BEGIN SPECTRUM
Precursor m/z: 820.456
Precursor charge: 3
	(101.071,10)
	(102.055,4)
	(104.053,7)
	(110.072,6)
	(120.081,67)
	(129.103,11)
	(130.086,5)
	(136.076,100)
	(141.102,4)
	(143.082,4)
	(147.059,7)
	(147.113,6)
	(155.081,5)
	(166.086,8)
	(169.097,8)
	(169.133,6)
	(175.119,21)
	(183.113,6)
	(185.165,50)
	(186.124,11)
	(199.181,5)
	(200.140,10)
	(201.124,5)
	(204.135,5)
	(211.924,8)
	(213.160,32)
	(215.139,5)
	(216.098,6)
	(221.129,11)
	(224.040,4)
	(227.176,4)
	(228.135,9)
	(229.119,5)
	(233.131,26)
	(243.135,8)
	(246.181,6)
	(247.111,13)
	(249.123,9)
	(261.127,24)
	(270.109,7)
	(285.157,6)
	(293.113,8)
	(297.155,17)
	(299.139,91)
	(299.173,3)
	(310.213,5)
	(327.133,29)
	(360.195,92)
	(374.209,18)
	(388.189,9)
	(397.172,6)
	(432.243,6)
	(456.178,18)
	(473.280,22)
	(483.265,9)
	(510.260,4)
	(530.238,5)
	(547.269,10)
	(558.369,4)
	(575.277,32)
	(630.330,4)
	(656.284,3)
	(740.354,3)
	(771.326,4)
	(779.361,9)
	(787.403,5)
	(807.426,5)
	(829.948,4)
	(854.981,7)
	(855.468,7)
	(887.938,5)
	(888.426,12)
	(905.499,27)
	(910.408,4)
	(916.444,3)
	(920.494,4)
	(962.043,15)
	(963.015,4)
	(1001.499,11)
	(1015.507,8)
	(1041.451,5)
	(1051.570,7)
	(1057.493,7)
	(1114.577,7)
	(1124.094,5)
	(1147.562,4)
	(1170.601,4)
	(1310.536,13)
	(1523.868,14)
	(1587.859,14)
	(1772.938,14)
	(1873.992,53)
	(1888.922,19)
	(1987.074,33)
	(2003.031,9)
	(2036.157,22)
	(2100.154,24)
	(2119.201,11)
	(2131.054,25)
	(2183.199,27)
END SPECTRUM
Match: LVM(ox)LLTNAPSIRDVLLFPQM(ox)R
Reliability: 0.99
Next best: none found
Molecular formula: C110H187N29O30S2
Cleavages seen: 11 of 20
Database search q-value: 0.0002
Protein: Lysine--tRNA ligase (lysS, P37477)
Position in protein: 477-497
Neutral mass: 2458.346 Da
Fragment assignments: 175.119 y(1) +R | 547.269 y(4) +PQM(ox) | 807.426 y(6) +LF | 920.494 y(7) +L | 1587.859 y(13) | 829.948 y(14)++ +A | 1772.938 y(15) +N | 1873.992 y(16) +T | 1987.074 y(17) +L | 2100.154 y(18) +L | 1124.094 y(19)++ +M(ox) | 213.160 b(2) +LV | 360.195 b(3) +M(ox) | 473.280 b(4) +L | 483.265 y(4)-CH4SO | 530.238 y(4)-NH3 | 630.330 y(5)-CH4SO | 1523.868 y(13)-CH4SO | 2036.157 y(18)-CH4SO | 2183.199 y(19)-CH4SO | 855.468 b(8)-NH3 | 185.165 a(2) | 374.209 M(ox)LL internal | 101.071 imm Q | 104.053 imm M | 120.081 imm F

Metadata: Taxonomy: Bacillus subtilis subsp. subtilis str. 168. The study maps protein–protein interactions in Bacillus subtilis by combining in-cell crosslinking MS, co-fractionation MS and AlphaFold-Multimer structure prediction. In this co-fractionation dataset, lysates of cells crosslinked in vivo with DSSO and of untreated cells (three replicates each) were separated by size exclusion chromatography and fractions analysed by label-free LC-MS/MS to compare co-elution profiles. Recorded for this sample: strain: 168. Digestion was done with trypsin. Note that the instrument was Q Exactive.